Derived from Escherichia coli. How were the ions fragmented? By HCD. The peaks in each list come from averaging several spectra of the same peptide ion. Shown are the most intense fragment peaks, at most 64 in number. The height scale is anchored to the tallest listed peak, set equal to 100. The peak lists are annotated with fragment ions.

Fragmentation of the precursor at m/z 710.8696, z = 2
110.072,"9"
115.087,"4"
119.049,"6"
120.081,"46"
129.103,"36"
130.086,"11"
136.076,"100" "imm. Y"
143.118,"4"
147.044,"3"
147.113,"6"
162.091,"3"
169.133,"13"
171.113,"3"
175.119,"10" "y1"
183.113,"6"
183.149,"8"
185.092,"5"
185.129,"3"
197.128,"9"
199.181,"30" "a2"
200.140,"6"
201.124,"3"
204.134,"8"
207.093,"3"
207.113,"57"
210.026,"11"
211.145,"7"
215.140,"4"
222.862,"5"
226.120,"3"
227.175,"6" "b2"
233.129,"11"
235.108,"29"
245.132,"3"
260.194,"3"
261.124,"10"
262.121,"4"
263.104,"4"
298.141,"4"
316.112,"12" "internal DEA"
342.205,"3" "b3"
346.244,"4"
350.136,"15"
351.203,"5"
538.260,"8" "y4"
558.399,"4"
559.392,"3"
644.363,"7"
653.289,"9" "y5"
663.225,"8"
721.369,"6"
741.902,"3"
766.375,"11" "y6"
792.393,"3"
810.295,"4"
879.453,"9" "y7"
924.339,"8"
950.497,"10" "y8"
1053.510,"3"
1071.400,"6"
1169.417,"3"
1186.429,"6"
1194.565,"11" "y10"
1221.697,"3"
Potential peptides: {"LIDEALLDQ[Deamidated]YAR": "near certain, 99%"}
Modifications: deamidation on Q9
Formula: C63H101N15O22
Intensity explained: 33%
Order taken from the database: Q9-A11